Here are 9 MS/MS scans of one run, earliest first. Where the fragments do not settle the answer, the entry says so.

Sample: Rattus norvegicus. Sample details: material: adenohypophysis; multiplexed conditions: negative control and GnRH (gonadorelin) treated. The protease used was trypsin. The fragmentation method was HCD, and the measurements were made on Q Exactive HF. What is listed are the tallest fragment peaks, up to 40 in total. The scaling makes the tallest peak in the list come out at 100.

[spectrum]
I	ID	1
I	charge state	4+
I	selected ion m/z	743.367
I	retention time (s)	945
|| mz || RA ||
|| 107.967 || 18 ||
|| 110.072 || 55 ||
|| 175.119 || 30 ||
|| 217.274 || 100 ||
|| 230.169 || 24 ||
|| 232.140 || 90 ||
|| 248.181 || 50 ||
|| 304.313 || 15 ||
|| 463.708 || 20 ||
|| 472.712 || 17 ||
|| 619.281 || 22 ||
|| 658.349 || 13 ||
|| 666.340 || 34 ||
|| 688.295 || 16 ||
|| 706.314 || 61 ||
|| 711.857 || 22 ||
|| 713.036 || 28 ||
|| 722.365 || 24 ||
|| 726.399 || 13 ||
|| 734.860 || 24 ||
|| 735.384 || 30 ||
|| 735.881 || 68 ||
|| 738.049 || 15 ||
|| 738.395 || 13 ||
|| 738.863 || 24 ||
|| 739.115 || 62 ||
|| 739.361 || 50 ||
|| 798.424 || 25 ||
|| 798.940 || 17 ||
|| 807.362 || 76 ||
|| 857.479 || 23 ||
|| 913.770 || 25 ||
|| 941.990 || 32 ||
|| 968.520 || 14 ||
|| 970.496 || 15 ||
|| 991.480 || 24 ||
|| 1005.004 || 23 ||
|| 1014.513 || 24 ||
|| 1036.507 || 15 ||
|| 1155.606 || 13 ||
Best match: [TMT6plex]-YHLVDK[TMT6plex]EHDSAEGSHTSGQSN[Deamidated]GR (confidence 90%)
Mods: a TMT 6/10/11-plex tag on the N-terminus, a TMT 6/10/11-plex tag on K6 and deamidation on N21; Chemical formula: C118[13C]8H194N36[15N]2O45; Order not fixed by the main ion series: Y1-D5, K6-D9, S10-E12, G18-N21
Fragment annotation: 110.072 (imm H), 175.119 (y1), 230.169 (intact tag), 232.140 (y2), 463.708 (y9-H2O++), 472.712 (y9++), 619.281 (y6), 688.295 (y14++), 706.314 (y7), 738.863 (p-H2O++++), 739.115 (p-NH3++++), 739.361 (p-NH3++++ isotope), 798.424 (b9++), 807.362 (y8), 857.479 (b5), 913.770 (b21+++), 941.990 (b12++), 970.496 (b13++), 1005.004 (b14-H2O++)

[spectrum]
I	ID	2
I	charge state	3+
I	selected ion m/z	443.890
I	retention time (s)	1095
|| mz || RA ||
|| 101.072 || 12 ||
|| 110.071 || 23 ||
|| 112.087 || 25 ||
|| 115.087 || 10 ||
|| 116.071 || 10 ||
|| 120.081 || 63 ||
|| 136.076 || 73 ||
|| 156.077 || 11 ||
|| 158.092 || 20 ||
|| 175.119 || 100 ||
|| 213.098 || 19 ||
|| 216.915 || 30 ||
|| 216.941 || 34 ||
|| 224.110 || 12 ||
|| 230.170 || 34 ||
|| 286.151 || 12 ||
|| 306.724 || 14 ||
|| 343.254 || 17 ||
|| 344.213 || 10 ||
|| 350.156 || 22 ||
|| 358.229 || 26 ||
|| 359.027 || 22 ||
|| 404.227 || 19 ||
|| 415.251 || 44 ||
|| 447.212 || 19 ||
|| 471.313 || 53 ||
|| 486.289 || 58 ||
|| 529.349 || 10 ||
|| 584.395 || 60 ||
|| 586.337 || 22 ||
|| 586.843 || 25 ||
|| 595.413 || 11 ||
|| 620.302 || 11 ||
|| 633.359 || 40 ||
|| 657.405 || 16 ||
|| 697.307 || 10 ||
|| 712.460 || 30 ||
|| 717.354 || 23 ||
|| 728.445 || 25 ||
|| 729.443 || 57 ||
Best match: [TMT6plex]-NAAFYSPHGH (confidence 99%)
Mods: a TMT 6/10/11-plex tag on the N-terminus; Chemical formula: C58[13C]4H85N16[15N]O16; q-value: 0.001; Source protein: Eukaryotic translation initiation factor 2A (Eif2a, A0A8I6GH40); Taxon: Rattus norvegicus; Order not fixed by the main ion series: Y5-S6
Fragment annotation: 110.071 (imm H), 120.081 (imm F), 136.076 (imm Y), 156.077 (y1), 213.098 (y2), 224.110 (y4++), 230.170 (intact tag), 344.213 (b1), 350.156 (y3), 415.251 (b2), 447.212 (y4), 486.289 (b3), 633.359 (b4), 697.307 (y6)

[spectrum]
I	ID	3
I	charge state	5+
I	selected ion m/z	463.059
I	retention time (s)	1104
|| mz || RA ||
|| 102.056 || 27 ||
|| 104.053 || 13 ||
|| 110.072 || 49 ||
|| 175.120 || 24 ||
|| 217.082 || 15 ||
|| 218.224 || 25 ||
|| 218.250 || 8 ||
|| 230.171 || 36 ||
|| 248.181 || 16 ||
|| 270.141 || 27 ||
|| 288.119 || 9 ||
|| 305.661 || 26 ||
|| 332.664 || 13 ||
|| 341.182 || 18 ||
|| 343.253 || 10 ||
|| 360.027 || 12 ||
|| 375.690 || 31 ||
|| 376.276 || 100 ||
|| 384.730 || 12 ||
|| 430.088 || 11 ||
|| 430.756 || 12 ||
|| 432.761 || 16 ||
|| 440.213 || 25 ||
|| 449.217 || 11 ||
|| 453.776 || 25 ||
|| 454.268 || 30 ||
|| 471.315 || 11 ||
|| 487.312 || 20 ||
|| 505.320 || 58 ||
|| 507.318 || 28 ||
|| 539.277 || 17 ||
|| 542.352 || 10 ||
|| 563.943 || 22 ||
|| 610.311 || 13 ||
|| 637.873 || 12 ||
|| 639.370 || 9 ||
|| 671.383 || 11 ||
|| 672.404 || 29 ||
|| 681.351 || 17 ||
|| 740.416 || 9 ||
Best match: [TMT6plex]-HGDAASEAPSK[TMT6plex]DT[Dehydrated]VEK[TMT6plex] (confidence 15%) or [TMT6plex]-HGDAASEAPSK[TMT6plex]D[Dehydrated]TVEK[TMT6plex] (confidence 10%) or [TMT6plex]-HGDAASEAPS[Dehydrated]K[TMT6plex]DTVEK[TMT6plex] (confidence 5%) or another sequence or form (confidence 70%)
The doubt is over which residue is modified.
Fragment annotation under the best match: 102.056 (imm E), 110.072 (imm H), 217.082 (int. SE), 230.171 (intact tag), 270.141 (b3++), 288.119 (int. ASE), 305.661 (b4++), 341.182 (b5++), 375.690 (b6-H2O++), 376.276 (y1), 440.213 (b7-H2O++), 449.217 (b7++), 487.312 (y2-H2O), 505.320 (y2), 539.277 (b3), 542.352 (int. PSK[TMT6plex]), 610.311 (b4), 672.404 (y8++), 681.351 (b5), 740.416 (int. PSK[TMT6plex]DT[Dehydrated])

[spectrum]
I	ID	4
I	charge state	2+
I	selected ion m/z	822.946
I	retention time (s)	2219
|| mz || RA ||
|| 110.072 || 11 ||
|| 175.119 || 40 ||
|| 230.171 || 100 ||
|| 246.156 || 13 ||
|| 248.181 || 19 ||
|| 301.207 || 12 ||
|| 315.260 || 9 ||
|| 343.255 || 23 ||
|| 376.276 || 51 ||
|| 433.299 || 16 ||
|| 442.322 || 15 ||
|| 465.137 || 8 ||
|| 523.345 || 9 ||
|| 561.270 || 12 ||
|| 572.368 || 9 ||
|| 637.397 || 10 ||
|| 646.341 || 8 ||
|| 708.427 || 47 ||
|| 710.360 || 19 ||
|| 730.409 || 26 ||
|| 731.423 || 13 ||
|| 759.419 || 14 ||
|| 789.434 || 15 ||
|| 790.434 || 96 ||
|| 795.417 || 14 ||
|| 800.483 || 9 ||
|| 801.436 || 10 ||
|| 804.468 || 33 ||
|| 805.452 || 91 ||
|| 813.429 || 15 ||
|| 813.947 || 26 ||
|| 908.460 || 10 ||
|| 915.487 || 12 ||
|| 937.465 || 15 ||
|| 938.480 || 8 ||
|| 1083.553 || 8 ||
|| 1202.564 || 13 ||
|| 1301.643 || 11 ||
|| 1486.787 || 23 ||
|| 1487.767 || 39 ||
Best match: [TMT6plex]-ATAVMPDGQFK[TMT6plex] plus a sodium ion in place of a proton (+21.982 Da), site not determined (confidence 90%)
Fragment annotation: 230.171 (intact tag), 301.207 (b1), 376.276 (y1), 523.345 (y2), 572.368 (b4), 708.427 (y4), 813.947 (p-H2O++), 937.465 (b7)

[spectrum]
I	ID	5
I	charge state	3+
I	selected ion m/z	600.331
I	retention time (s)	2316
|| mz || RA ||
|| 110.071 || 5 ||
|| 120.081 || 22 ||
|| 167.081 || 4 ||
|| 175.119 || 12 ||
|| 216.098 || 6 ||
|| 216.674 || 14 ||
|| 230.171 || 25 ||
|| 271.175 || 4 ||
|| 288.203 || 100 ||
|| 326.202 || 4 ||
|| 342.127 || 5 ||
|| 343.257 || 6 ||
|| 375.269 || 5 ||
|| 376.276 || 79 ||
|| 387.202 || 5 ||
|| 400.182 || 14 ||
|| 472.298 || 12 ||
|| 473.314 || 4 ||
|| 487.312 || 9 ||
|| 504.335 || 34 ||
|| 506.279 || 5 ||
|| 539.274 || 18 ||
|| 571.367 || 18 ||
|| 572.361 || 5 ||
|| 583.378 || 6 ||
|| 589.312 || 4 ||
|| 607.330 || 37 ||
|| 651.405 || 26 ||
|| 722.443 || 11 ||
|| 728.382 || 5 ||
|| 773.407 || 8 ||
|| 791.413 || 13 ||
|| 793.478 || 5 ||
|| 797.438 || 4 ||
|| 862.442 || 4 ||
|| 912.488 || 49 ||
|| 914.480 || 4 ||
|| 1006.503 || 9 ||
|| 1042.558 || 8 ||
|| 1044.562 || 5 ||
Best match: not identified

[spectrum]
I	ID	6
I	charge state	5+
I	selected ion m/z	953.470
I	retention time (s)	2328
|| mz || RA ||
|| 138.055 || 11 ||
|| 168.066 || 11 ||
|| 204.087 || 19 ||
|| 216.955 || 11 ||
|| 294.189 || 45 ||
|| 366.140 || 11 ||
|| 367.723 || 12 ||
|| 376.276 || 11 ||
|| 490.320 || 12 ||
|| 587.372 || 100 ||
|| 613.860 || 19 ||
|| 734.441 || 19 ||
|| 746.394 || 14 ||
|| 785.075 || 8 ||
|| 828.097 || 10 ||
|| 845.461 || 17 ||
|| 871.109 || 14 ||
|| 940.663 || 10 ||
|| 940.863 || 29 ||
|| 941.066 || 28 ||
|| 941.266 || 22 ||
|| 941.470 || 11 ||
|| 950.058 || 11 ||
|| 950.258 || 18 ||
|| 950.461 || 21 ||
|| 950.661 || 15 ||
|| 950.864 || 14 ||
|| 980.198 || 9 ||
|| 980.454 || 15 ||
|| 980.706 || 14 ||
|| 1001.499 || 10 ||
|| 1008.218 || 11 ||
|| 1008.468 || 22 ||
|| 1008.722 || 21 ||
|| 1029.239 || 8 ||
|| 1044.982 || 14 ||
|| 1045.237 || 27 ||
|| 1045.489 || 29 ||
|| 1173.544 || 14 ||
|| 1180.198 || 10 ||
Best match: [TMT6plex]-TGASEAVPSEGK[TMT6plex]GELEHSQQEEDGEEAM[Oxidation]AGPPQGLFPGGK[TMT6plex] with a sodium ion in place of a proton (+21.982 Da) (unlocalised) (confidence 30%) or [TMT6plex]-TGASEAVP[Oxidation]SEGK[TMT6plex]GELEHSQQEEDGEEAMAGPPQGLFPGGK[TMT6plex] + a sodium ion in place of a proton (+21.982 Da) (site open) (confidence 5%) or another sequence or form (confidence 65%)
The doubt is over which residue is modified.
Fragment annotation under the best match: 294.189 (y4++), 367.723 (y5++), 376.276 (y1), 490.320 (y3), 587.372 (y4), 613.860 (y10++), 734.441 (y5), 746.394 (b6), 785.075 (b19+++), 845.461 (b7), 940.663 (p-CH4SO^5), 940.863 (p-CH4SO^5 isotope), 941.066 (p-CH4SO^5 2nd isotope), 941.266 (p-CH4SO^5 3rd isotope), 950.058 (p-NH3^5), 950.258 (p-NH3^5 isotope), 950.461 (p-NH3^5 2nd isotope), 950.661 (p-NH3^5 3rd isotope), 1045.489 (y27+++)

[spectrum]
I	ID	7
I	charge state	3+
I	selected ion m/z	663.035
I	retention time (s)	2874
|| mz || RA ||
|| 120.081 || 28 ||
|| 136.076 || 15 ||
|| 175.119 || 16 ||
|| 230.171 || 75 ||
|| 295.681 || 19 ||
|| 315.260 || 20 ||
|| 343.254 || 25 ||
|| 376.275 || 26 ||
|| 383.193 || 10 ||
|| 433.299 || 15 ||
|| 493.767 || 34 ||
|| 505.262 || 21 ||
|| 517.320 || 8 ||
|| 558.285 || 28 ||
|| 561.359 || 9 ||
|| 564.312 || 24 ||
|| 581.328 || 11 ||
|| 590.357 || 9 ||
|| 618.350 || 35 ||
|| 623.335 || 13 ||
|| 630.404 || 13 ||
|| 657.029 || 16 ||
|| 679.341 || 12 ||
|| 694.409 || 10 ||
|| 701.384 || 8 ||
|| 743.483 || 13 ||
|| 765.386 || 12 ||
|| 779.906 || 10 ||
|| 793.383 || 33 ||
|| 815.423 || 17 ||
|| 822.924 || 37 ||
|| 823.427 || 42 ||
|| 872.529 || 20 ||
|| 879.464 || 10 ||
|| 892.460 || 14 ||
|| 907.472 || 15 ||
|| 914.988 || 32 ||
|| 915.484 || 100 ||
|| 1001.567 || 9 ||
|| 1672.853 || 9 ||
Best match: not identified

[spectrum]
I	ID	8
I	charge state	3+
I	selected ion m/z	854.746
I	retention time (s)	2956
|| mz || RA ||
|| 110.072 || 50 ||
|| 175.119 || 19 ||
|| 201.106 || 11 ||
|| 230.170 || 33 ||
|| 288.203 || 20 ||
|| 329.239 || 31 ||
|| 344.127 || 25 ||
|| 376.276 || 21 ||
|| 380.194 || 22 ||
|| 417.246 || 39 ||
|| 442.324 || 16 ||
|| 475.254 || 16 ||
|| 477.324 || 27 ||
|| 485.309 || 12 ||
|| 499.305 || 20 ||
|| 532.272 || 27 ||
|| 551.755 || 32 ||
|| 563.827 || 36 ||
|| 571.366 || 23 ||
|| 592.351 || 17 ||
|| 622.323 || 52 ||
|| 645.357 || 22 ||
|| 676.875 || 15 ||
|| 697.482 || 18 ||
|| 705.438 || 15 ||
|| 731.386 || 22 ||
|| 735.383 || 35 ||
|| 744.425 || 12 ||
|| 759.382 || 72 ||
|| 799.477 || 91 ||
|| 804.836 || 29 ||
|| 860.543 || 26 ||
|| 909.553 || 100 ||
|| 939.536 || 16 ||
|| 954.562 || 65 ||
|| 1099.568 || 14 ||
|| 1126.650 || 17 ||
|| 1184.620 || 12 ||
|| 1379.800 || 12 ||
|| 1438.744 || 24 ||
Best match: [TMT6plex]-NMFHPMDFEDDPLVLN[Deamidated]EIR (confidence 99%)
Mods: a TMT 6/10/11-plex tag on the N-terminus and deamidation on N16; Chemical formula: C111[13C]4H173N26[15N]O35S2; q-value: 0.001; Source protein: 17S U2 SnRNP complex component HTATSF1 (Htatsf1, A6KSQ2); Taxon: Rattus norvegicus; Order not fixed by the main ion series: N1-M2, P5-D7, F8-E9, P12-L13
Fragment annotation: 110.072 (imm H), 175.119 (y1), 230.170 (intact tag), 288.203 (y2), 344.127 (int. PMD), 380.194 (b4++), 417.246 (y3), 475.254 (b2), 532.272 (y4), 551.755 (b7++), 622.323 (b3), 645.357 (y5), 731.386 (a4), 744.425 (y6), 759.382 (b4), 804.836 (b11++), 954.562 (y8), 1184.620 (y10)

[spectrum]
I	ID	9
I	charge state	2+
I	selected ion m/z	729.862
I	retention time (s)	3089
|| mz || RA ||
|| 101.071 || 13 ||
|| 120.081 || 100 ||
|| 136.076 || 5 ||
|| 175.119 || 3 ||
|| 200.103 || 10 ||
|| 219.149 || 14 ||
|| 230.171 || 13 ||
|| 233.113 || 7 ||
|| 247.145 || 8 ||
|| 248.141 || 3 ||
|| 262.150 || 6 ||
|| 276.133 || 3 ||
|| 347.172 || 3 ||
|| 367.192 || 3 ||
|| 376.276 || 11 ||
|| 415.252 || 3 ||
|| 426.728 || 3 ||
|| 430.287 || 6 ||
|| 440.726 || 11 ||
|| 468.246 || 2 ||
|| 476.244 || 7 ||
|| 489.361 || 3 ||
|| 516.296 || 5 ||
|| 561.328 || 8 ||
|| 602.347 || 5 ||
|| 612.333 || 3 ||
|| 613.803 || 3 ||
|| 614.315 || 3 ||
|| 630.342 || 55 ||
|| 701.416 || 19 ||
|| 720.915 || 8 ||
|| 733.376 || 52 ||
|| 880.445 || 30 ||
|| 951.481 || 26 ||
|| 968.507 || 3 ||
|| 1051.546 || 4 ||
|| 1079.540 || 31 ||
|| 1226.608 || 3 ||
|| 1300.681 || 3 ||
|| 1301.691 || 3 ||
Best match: [TMT6plex]-TVMGDFAQFVD (confidence 99%)
Mods: a TMT 6/10/11-plex tag on the N-terminus; Chemical formula: C63[13C]4H100N13[15N]O20S; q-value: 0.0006; Source protein: Albumin (Alb, P02770); Taxon: Rattus norvegicus; Order not fixed by the main ion series: T1-V2, G4-D5, V10-D11
Fragment annotation: 101.071 (imm Q), 120.081 (imm F), 200.103 (int. AQ), 219.149 (int. FV-CO), 230.171 (intact tag), 233.113 (y2), 247.145 (int. FV), 248.141 (int. QF-CO), 276.133 (int. QF), 347.172 (int. FAQ), 430.287 (b2), 561.328 (b3), 733.376 (b5), 880.445 (b6), 951.481 (b7), 1051.546 (a8), 1079.540 (b8), 1226.608 (b9)